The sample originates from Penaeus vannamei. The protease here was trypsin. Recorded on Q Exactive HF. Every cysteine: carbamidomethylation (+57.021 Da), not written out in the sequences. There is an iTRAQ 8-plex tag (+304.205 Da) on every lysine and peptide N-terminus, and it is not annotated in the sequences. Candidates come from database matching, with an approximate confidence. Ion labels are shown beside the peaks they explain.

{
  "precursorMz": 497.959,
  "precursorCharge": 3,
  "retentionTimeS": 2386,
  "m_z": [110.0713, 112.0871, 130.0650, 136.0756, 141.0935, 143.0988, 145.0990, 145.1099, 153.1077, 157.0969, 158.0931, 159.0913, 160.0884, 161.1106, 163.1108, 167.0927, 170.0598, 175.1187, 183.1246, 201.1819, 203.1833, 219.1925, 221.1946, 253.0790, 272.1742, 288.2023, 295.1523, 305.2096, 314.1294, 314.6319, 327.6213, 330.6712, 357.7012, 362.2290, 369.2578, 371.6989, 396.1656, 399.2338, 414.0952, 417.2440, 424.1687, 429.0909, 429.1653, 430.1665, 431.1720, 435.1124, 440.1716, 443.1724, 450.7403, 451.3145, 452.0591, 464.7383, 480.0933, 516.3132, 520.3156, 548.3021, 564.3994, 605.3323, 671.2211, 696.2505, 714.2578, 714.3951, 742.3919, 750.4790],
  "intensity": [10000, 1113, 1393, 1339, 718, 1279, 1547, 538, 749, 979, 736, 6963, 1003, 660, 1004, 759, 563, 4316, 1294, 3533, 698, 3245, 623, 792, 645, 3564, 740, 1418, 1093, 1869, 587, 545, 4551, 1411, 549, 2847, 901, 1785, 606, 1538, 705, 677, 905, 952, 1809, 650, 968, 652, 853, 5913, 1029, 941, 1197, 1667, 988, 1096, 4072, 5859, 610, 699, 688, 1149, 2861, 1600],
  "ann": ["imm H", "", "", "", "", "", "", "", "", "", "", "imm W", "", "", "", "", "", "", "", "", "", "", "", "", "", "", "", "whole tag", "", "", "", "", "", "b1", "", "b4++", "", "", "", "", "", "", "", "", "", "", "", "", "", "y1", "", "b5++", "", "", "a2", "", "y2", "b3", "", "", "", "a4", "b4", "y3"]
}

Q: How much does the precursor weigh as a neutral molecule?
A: 1490.855 Da; that is (m/z − 1.00728) times 3.

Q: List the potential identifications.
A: {"GWGHWLK": "95%"}